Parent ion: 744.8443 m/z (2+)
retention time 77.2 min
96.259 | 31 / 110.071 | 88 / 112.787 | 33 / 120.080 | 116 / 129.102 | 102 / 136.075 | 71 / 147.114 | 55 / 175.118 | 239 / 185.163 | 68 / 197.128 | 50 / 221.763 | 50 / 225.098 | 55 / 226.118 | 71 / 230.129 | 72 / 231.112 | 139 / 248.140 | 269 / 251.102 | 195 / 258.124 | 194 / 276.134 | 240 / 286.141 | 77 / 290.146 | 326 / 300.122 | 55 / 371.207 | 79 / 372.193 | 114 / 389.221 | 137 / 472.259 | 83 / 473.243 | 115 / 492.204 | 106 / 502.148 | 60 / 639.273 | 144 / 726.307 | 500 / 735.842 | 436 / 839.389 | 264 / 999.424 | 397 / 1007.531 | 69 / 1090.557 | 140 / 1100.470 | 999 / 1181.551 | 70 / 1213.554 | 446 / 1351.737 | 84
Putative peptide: QFITC[+57.0215]LSFSDDR
Reliability: very strong, 99%
PTMs: carbamidomethylation on C5; Elemental formula: C64H97N17O22S; Calculated monoisotopic mass: 1487.6715 Da; Error: +1.7 ppm; Protein match: Eukaryotic translation initiation factor 3 subunit I (TGME49_289830, A0A125YIM1); Protein positions: 191-202; Residues whose order the peaks leave open: Q1-F2, S9-D10
Ion assignments:
y9 1100.470
y6 726.307
y10 1213.554
prec-H2O++ 735.842
y8 999.424
y2 290.146
a2 248.140
y7 839.389
b2 276.134
y1 175.118
b2-H2O 258.124
y5 639.273
b3 389.221
immonium F 120.080
b4-NH3 473.243
b3-NH3 372.193
y4 492.204
b4-H2O 472.259
b3-H2O 371.207

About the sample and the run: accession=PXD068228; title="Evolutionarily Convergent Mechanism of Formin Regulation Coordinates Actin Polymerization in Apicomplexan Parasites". Species: Toxoplasma gondii ME49. Sample details: strain: ME49; extract: in-gel tryptic digest. Peptides were produced with trypsin as the protease. The data come from Orbitrap Eclipse.